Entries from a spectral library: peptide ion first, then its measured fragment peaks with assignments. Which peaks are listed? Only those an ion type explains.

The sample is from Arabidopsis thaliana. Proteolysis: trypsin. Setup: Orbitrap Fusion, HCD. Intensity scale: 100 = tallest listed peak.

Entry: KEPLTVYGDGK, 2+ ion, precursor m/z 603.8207
101.107 [2] a1
129.102 [83] y1-H2O
130.086 [3] y1-NH3
147.113 [4] y1
183.149 [16] int PL-CO
186.124 [4] y2-H2O
204.134 [24] y2
211.144 [9] int PL
240.134 [52] b2-H2O
241.118 [5] b2-NH3
258.145 [13] b2
294.181 [6] int PLT-H2O
312.192 [9] int PLT
319.162 [4] y3
376.183 [12] y4
411.260 [7] int PLTV
466.249 [11] y9-H2O^2
475.253 [22] y9^2
521.238 [4] y5-H2O
539.246 [33] y5
574.327 [4] int PLTVY
595.310 [4] precursor-NH3^2
638.315 [15] y6
739.362 [37] y7
852.444 [10] y8
931.491 [8] y9-H2O
949.497 [100] y9
1003.505 [5] b9
1060.532 [4] b10
1078.535 [9] y10
Confidence: 99%